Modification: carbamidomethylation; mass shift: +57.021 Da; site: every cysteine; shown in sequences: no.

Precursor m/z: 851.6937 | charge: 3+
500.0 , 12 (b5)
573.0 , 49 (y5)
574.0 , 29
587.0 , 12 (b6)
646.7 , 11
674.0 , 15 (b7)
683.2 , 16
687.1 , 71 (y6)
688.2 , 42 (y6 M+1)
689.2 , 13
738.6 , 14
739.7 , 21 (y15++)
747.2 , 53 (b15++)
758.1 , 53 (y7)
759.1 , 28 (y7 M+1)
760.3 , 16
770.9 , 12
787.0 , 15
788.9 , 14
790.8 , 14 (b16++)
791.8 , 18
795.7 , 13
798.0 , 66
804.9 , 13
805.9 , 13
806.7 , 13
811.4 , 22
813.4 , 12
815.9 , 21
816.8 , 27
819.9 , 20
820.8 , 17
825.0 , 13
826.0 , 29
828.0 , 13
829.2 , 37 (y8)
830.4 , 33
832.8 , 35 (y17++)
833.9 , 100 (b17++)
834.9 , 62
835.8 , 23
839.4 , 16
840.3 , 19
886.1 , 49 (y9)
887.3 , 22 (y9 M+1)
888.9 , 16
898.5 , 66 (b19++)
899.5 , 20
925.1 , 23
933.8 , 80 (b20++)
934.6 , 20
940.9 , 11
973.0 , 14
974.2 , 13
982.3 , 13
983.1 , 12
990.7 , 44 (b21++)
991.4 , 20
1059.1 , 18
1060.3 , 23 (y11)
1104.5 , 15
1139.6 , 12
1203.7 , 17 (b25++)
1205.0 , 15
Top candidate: GGEQQSSSQDAAM[Oxidation]AESSGAANPEAEK, probability 90%
Mods: oxidation on M13
Precursor mass error: +0.9 ppm
Intensity explained: 51%
Backbone bonds with an ion: 13 of 25
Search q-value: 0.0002
Measured neutral mass: 2552.059 Da
Order taken from the database: G1-Q5, S8-Q9, D10-A11, A12-E15, P22-E25

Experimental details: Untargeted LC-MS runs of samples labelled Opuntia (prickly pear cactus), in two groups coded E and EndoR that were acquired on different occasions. Digested with trypsin. These are CID spectra. The fragment scans are low resolution (about ±0.5 m/z).